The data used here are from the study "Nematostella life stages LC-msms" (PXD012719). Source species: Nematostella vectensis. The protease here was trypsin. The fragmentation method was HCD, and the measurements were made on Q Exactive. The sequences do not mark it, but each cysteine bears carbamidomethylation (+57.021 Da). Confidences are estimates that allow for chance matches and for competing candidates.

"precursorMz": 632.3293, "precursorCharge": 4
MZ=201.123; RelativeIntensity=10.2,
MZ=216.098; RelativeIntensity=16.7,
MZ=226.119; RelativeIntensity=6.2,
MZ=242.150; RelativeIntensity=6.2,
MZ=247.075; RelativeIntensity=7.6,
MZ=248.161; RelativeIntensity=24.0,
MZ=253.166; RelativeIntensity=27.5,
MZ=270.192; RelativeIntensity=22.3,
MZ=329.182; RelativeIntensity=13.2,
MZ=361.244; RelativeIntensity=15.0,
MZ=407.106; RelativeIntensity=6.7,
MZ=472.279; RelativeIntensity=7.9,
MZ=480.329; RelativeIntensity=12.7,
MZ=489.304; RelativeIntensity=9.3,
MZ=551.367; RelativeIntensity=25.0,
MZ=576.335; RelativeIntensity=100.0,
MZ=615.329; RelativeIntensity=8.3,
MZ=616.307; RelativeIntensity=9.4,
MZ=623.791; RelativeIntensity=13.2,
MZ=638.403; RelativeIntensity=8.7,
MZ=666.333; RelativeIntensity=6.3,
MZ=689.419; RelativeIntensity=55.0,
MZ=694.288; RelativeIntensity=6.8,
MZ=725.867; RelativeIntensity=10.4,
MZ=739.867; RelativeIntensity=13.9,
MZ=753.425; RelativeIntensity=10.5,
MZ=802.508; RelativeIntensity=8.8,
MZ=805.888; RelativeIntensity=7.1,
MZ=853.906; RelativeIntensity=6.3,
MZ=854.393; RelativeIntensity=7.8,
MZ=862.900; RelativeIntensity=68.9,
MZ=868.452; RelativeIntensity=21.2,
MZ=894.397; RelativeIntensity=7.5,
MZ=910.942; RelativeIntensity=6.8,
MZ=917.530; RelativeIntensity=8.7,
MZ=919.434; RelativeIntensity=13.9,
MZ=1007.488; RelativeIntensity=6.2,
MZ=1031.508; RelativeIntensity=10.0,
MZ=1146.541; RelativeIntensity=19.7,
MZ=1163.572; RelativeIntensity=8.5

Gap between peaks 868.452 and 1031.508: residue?
A difference of 163.056 is observed; it matches tyrosine (Y), residue mass 163.063.

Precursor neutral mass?
2525.288 Da, i.e. (m/z − 1.00728) × 4.

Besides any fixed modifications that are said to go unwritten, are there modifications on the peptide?
Yes. The peptide carries the following: deamidation on N10.

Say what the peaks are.
LS internal = 201.123, SQ internal = 216.098, QL internal = 242.150, MD internal = 247.075, y2 = 248.161, b2-NH3 = 253.166, b2 = 270.192, LSQ internal = 329.182, y3 = 361.244, y4-NH3 = 472.279, b4 = 480.329, y4 = 489.304, b5 = 551.367, y5 = 576.335, b6 = 638.403, b12++ = 666.333, y6 = 689.419, b13++ = 739.867, b7 = 753.425, y7 = 802.508, b15-NH3++ = 854.393, b15++ = 862.900, b8 = 868.452, y8 = 917.530, b9 = 1031.508, b10 = 1146.541

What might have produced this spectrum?
LRPLASDDYN(deam)KGFMDLLSQLTK, probability 0.99

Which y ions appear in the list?
y2, y3, y4, y5, y6, y7 and y8.